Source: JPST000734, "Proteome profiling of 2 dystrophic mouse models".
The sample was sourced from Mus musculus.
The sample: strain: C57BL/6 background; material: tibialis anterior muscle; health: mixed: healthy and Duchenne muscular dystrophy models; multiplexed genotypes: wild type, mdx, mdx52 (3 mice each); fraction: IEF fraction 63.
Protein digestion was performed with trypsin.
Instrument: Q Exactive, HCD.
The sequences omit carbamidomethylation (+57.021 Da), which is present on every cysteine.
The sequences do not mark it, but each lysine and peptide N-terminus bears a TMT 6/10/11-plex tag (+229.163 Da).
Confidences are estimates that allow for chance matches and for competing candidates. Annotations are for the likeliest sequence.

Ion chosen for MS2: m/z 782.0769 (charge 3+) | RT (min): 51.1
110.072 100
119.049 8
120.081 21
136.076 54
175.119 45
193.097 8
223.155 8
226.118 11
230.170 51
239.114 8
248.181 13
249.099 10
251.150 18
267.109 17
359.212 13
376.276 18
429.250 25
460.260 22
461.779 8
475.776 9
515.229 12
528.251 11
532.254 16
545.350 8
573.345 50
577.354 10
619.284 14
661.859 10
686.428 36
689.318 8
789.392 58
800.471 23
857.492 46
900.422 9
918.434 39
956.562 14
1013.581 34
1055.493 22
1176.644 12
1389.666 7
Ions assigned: immonium H (110.072), immonium Y (136.076), y1 (175.119), int. LH-28 (223.155), tag ion (230.170), int. HE-28 (239.114), int. HE-18 (249.099), int. LH (251.150), int. HE (267.109), b1 (359.212), b2 (460.260), y4-17 (515.229), y9^2 (528.251), y4 (532.254), a3 (545.350), b3 (573.345), y5 (619.284), b4 (686.428), y7 (789.392), b5 (800.471), b6 (857.492), y8-18 (900.422), y8 (918.434), b7 (956.562), b8 (1013.581), y9 (1055.493), b9 (1176.644)
Candidate: ETLLNGVGYLHEGLSPMER (confidence 0.99)
Molecular formula: C100[13C]4H167N26[15N]O32S | Precursor error: -0.3 ppm | Share of listed intensity explained: 83% | Cleavages seen: 15 of 18 | From protein: U5 small nuclear ribonucleoprotein 200 kDa helicase (Snrnp200, Q6P4T2) | Residues: 1611-1629 | Organism: Mus musculus | Measured neutral mass: 2343.209 Da | Order taken from the database: G13-L14, P16-E18